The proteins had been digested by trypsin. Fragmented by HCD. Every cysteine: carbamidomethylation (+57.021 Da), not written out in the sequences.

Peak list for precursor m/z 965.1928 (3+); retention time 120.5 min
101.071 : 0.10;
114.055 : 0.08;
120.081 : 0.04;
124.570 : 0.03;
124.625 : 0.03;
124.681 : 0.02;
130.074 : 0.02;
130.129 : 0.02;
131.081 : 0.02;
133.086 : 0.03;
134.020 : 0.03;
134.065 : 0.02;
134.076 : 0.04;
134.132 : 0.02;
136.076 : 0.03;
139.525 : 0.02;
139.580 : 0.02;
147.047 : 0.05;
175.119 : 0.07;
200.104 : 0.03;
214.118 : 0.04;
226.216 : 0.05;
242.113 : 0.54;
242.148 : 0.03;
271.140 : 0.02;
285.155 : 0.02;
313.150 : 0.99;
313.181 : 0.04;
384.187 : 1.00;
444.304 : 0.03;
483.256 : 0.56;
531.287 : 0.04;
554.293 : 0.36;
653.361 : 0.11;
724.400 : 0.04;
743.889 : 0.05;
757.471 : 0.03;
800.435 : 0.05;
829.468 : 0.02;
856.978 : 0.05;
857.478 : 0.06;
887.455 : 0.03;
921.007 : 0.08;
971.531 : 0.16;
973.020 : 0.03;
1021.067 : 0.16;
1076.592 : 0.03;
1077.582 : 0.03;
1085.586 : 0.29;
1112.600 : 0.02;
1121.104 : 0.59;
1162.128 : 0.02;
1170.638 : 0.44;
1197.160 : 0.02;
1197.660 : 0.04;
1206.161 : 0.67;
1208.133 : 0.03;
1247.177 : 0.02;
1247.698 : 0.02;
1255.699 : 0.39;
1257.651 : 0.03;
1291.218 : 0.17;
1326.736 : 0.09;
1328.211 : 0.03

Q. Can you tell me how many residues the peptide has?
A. Length: 28 residues.

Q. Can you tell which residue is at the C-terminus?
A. It is arginine (R).

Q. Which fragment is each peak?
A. 175.119 = y1, 444.304 = y3, 757.471 = y6, 743.889 = y14^2, 800.435 = y15^2, 856.978 = y16^2, 921.007 = y17^2, 971.531 = y18^2, 1021.067 = y19^2, 1085.586 = y20^2, 1121.104 = y21^2, 1170.638 = y22^2, 1206.161 = y23^2, 1291.218 = y25^2, 114.055 = b1, 242.113 = b2, 313.150 = b3, 384.187 = b4, 483.256 = b5, 554.293 = b6, 653.361 = b7, 724.400 = b8, 1112.600 = y21-17^2, 1162.128 = y22-17^2, 1197.160 = y23-18^2, 1247.177 = y24-17^2, 214.118 = a2, 285.155 = a3, 200.104 = int QA, 242.148 = int QL, 271.140 = int QAA, 101.071 = imm Q, 857.478 = y16^2 13C, 1197.660 = y23-18^2 13C

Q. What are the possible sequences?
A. [Acetyl]-AQAAVAVAEVTQLLCAAGGALELAELRR (confident)